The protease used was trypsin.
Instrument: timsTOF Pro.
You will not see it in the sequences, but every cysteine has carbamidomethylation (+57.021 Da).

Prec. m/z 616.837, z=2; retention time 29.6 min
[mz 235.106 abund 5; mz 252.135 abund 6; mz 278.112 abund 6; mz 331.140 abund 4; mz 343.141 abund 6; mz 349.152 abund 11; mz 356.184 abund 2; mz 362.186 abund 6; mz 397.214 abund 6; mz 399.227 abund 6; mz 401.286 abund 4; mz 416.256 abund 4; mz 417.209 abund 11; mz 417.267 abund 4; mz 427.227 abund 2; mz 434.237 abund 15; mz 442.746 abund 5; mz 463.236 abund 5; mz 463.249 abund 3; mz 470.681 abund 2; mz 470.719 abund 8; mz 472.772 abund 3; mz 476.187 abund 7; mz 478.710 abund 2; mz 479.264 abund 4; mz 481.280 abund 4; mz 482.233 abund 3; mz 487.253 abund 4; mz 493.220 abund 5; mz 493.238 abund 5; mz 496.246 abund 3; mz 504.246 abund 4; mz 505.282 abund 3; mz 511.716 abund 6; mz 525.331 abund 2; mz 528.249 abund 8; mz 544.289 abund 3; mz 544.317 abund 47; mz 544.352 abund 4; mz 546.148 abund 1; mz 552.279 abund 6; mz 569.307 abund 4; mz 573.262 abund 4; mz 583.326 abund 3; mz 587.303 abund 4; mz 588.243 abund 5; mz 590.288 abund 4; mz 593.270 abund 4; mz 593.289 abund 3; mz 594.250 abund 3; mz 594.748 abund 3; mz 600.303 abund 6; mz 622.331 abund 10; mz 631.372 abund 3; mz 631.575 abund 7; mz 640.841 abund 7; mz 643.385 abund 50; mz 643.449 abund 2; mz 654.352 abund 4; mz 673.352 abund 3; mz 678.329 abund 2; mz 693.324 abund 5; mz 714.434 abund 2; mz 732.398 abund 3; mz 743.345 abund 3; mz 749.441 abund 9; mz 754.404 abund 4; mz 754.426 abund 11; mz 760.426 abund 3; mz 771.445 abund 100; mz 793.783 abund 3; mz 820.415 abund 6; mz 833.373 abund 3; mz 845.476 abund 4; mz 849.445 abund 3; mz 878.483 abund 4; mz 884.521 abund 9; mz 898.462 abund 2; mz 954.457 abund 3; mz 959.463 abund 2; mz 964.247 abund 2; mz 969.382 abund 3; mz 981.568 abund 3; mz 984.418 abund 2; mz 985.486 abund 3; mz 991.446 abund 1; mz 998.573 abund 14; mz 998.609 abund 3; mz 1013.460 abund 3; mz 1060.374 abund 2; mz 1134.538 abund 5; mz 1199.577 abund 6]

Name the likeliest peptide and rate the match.
AYNIQVQGLAR
How sure: very strong

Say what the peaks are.
b2 = 235.106 | YN internal = 278.112 | b3-H2O = 331.140 | b3 = 349.152 | y4-NH3 = 399.227 | y4 = 416.256 | y5 = 544.317 | b5-NH3 = 573.262 | b5 = 590.288 | y6 = 643.385 | y7-NH3 = 754.426 | y7 = 771.445 | y8 = 884.521 | y9 = 998.573